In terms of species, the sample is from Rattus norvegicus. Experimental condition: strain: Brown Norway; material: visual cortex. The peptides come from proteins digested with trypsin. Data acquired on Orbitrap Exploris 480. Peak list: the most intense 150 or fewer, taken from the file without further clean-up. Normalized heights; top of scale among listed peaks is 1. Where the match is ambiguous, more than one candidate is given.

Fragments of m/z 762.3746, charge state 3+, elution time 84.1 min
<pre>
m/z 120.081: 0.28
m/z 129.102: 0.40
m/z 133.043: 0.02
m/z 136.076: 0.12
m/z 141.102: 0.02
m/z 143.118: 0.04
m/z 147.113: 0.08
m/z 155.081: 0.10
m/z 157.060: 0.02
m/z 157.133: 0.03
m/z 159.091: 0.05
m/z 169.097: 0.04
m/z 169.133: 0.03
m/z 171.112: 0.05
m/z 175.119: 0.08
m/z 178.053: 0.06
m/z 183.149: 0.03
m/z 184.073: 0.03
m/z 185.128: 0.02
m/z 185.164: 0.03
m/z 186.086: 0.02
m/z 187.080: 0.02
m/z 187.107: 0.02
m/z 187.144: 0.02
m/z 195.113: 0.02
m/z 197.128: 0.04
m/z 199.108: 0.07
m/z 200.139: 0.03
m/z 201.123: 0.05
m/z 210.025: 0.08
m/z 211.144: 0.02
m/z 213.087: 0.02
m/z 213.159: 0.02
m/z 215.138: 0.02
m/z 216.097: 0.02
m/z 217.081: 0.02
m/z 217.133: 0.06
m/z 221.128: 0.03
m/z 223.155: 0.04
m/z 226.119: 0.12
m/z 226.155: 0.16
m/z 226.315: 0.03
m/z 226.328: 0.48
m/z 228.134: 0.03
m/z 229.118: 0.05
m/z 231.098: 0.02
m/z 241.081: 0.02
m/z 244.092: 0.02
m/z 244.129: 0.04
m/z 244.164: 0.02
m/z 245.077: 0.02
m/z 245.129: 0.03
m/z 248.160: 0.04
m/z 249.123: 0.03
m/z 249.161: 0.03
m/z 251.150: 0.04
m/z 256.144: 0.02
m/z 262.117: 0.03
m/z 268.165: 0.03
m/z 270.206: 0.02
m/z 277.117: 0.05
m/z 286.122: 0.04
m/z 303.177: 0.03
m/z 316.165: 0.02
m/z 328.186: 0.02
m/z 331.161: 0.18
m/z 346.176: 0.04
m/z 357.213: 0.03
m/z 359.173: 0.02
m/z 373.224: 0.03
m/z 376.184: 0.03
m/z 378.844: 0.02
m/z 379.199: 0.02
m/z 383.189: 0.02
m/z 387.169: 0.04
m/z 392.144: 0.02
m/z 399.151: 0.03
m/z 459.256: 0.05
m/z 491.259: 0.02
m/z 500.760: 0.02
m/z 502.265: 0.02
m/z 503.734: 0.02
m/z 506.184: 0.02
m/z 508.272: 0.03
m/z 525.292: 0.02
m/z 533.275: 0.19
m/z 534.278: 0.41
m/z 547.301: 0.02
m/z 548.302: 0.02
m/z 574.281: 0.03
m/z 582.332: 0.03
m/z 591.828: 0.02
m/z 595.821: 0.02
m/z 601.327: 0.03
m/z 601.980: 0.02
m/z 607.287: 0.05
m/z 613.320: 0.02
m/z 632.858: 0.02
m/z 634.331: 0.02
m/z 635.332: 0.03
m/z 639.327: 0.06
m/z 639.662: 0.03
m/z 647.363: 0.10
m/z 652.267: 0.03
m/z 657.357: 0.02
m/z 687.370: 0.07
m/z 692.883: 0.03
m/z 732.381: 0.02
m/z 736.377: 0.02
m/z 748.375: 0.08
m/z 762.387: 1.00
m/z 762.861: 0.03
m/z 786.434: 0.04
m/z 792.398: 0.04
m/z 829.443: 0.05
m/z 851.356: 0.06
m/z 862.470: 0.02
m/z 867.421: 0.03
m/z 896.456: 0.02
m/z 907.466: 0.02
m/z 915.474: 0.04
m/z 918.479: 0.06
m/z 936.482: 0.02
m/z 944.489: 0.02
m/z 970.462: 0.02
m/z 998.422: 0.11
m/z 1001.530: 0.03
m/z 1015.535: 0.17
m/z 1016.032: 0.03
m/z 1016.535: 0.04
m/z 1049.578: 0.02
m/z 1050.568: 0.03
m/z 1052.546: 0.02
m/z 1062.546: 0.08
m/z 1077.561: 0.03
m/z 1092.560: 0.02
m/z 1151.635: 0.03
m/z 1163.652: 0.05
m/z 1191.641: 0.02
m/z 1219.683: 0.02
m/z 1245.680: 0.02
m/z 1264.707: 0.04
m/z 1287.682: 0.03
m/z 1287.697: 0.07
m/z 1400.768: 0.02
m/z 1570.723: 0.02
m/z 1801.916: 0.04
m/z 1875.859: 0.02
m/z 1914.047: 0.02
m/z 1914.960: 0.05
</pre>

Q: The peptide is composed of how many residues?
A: 19 amino acid residues.

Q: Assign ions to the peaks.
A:
| m/z | ion |
|---|---|
| 120.081 | immonium F |
| 216.097 | y(2)-H2O |
| 217.081 | y(2)-NH3 |
| 217.133 | a(2) |
| 221.128 | y(4)-H2O 2+ |
| 245.129 | b(2) |
| 331.161 | y(3) |
| 346.176 | b(3) |
| 459.256 | y(4) |
| 574.281 | y(5) |
| 595.821 | y(10) 2+ |
| 607.287 | b(5) |
| 687.370 | y(6) |
| 786.434 | y(7) |
| 915.474 | y(8) |
| 998.422 | b(8) |
| 1062.546 | y(9) |
| 1287.697 | y(11) |

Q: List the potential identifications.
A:
1. FPTFNFEDPKFEVLDKPQS	0.99
Further peaks fit a co-eluting peptide: HLDRVDSILLTHIGDDNLPGINSMLQR (4+), giving y(1) 175.119, b(2) 251.150, y(2) 303.177, y(4) 547.301, y(5) 634.331, b(6) 736.377, y(6) 748.375, y(8) 918.479, y(9) 1015.535, b(9) 1049.578, b(12) 1400.768, b(17) 1914.960